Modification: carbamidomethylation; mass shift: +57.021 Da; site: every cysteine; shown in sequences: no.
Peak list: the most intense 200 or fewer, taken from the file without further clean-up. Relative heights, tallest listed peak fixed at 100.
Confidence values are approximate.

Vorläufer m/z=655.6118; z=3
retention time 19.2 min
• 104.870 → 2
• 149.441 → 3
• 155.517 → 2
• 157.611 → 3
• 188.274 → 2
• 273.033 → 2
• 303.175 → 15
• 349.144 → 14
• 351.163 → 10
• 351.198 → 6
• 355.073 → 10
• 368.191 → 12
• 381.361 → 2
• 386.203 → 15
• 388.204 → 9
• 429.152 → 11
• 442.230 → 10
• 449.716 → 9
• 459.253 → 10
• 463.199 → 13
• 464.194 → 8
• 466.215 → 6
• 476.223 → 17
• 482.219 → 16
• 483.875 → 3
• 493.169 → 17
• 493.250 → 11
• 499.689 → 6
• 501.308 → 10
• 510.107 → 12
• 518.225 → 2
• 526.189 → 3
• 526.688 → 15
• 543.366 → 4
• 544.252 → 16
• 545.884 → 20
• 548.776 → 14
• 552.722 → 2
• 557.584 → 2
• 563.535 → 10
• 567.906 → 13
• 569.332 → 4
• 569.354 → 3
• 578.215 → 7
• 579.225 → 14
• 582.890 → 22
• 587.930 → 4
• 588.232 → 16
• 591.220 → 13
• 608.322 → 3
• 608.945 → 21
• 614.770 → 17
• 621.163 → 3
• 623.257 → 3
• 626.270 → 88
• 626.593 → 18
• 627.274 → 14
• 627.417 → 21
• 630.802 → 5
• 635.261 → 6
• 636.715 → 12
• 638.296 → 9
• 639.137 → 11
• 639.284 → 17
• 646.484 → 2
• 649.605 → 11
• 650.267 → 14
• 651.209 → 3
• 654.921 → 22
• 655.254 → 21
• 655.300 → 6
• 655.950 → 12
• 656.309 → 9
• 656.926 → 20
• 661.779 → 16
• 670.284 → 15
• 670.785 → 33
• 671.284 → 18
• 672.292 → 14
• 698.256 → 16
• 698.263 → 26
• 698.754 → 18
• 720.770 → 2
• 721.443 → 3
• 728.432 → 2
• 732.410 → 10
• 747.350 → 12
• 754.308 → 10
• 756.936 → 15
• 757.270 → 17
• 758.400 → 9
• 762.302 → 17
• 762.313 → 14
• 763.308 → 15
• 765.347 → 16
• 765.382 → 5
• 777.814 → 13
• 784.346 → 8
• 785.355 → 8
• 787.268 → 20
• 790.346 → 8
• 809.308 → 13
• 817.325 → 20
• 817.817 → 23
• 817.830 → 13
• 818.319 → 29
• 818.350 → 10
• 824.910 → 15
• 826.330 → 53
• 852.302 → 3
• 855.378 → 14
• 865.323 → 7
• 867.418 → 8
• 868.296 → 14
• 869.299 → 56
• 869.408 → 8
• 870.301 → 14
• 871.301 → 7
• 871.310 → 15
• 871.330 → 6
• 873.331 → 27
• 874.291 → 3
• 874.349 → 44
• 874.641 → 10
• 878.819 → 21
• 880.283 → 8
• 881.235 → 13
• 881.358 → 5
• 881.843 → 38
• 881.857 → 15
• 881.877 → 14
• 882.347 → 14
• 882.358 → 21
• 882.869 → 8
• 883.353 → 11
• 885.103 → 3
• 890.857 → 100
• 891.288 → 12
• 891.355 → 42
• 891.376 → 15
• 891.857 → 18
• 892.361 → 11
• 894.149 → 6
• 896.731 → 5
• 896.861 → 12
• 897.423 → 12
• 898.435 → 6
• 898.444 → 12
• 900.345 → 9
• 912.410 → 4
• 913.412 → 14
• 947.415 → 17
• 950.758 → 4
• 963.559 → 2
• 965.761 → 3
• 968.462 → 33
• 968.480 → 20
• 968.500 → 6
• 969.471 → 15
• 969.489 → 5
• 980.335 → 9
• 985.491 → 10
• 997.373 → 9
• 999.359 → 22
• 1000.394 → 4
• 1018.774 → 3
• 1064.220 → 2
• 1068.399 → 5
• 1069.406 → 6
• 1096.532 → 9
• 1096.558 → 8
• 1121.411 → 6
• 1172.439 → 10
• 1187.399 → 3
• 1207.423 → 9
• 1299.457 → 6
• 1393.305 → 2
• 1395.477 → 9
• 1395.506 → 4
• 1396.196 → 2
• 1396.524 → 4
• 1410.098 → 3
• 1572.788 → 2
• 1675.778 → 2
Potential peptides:
1. ALEQKPDDAQY[Phospho]YCQR, probability 99%
Mass error: +0.0 ppm; Matched intensity: 37%; Cleavages seen: 10 of 14; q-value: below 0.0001; Protein match: Protein SGT1 homolog (SUGT1, Q9Y2Z0); Protein's organism: Homo sapiens; Observed mass: 1963.814 Da
What each peak is: y(2)+ at 303.175, EQK-H2O internal at 368.191, EQK internal at 386.203, b(4)+ at 442.230, y(3)+ at 463.199, b(9)-NH3++ at 476.223, y(7)-NH3++ at 526.189, b(10)++ at 548.776, y(4)+ at 626.270, y(4)+ isotope at 627.274, prec-H2O+++ at 649.605, b(11)-NH3++ at 661.779, b(11)++ at 670.284, y(10)++ at 698.256, y(10)++ isotope at 698.754, y(11)++ at 762.302, b(7)-NH3+ at 765.382, y(12)-H2O++ at 817.325, y(12)-NH3++ at 817.817, y(12)-H2O++ isotope at 817.830, y(12)-NH3++ isotope at 818.319, y(12)++ at 826.330, y(5)+ at 869.299, y(5)+ isotope at 870.301, y(5)+ 2nd isotope at 871.301, y(5)+ 2nd isotope at 871.310, y(13)-H2O++ at 881.843, y(13)-H2O++ isotope at 882.347, y(13)++ at 890.857, y(13)++ isotope at 891.355, y(13)++ 2nd isotope at 891.857, y(13)++ 3rd isotope at 892.361, b(8)+ at 897.423, b(9)+ at 968.462, b(9)+ isotope at 969.471, y(6)-NH3+ at 980.335, y(6)+ at 997.373, y(7)+ at 1068.399, b(10)+ at 1096.532, y(10)+ at 1395.477

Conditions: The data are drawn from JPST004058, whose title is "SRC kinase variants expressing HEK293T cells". Derived from Homo sapiens. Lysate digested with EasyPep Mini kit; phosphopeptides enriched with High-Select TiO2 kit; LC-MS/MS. Sample details: strain: HEK293T; material: cell lysate; extract: TiO2 phosphopeptide enrichment. Protein digestion was performed with trypsin.